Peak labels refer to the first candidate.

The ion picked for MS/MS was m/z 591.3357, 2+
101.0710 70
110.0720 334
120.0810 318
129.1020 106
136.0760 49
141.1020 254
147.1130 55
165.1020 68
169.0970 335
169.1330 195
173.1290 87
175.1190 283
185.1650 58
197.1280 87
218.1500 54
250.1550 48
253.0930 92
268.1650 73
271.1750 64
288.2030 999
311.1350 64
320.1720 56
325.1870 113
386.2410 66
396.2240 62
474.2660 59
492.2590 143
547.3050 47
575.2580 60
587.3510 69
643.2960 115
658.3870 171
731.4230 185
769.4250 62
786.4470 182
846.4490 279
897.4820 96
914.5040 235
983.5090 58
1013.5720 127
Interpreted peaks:
| m/z | ion |
|---|---|
| 288.2030 | y(2) |
| 169.0970 | b(2) |
| 175.1190 | y(1) |
| 141.1020 | a(2) |
| 914.5040 | y(8) |
| 169.1330 | PV-CO internal |
| 786.4470 | y(7) |
| 658.3870 | y(6) |
| 1013.5720 | y(9) |
| 325.1870 | PVQ internal |
| 897.4820 | y(8)-NH3 |
| 197.1280 | PV internal |
| 268.1650 | b(3) |
| 101.0710 | immonium Q |
| 587.3510 | y(5) |
| 271.1750 | y(2)-NH3 |
| 396.2240 | b(4) |
| 769.4250 | y(7)-NH3 |
| 474.2660 | y(4) |
| 250.1550 | b(3)-H2O |
| 547.3050 | y(10)-NH3++ |
Candidate: APVQQAIADIR
Probability: 99%
Could also be: none in contention
Elemental formula: C51H88N16O16 | Calculated mass: 1180.6564 Da | Precursor error: +0.4 ppm | Matched intensity: 62% | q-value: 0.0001 | Taxon: Neurospora crassa | Order not shown by the fragments: A1-P2, A8-D9

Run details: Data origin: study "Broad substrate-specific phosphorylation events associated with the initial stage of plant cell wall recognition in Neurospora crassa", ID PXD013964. Sample organism: Neurospora crassa. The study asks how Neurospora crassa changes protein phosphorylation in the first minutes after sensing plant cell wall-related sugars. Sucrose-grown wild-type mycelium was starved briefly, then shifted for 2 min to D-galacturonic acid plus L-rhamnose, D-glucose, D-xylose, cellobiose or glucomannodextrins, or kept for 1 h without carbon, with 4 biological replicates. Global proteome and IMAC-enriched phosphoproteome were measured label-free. The sample: strain: FGSC 2489; genotype: wild type; medium: Vogel's salts, pre-grown on 2% sucrose; treatment: glucomannodextrins; dose: 2 mM; time: 2 minute. Enzymatic digestion was performed using trypsin. What were the spectra measured on? Q Exactive.